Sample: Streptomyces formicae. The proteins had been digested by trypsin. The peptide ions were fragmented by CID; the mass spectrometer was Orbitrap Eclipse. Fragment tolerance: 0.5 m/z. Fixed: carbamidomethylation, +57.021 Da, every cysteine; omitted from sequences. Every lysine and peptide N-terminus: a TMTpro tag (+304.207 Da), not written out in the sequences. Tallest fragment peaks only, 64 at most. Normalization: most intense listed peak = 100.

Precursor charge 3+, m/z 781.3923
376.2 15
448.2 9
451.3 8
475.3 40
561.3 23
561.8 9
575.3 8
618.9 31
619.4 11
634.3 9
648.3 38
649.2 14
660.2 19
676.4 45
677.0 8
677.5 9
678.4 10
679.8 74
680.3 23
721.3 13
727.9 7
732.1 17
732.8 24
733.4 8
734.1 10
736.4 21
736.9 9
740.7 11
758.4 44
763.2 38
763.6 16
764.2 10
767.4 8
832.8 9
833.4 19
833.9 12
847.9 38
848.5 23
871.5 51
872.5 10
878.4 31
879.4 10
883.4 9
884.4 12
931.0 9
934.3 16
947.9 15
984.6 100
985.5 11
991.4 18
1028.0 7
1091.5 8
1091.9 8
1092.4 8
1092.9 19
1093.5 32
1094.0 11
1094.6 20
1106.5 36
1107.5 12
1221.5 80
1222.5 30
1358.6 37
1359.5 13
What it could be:
1) AVPGELLHDDLDDAECLR | 0.99
Modifications: only the fixed ones
Elemental formula: C93[13C]7H161N25[15N]2O35S
Error: +0.3 ppm
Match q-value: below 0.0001
Neutral mass: 2341.155 Da
Order not fixed by the main ion series: P3-E5, L17-R18
What each peak is: 376.2 [b1], 448.2 [y3], 475.3 [b2], 561.3 [b8++], 618.9 [b9++], 648.3 [y5], 649.2 [y5 iso1], 676.4 [b10++], 679.8 [y11++], 732.8 [b11++], 736.4 [y12++], 758.4 [b5], 763.2 [y6], 847.9 [b13++], 871.5 [b6], 872.5 [b6 iso1], 878.4 [y7], 879.4 [y7 iso1], 883.4 [b14++], 934.3 [y16++], 947.9 [b15++], 984.6 [b7], 985.5 [b7 iso1], 991.4 [y8], 1028.0 [b16++], 1106.5 [y9], 1107.5 [y9 iso1], 1221.5 [y10], 1222.5 [y10 iso1], 1358.6 [y11], 1359.5 [y11 iso1]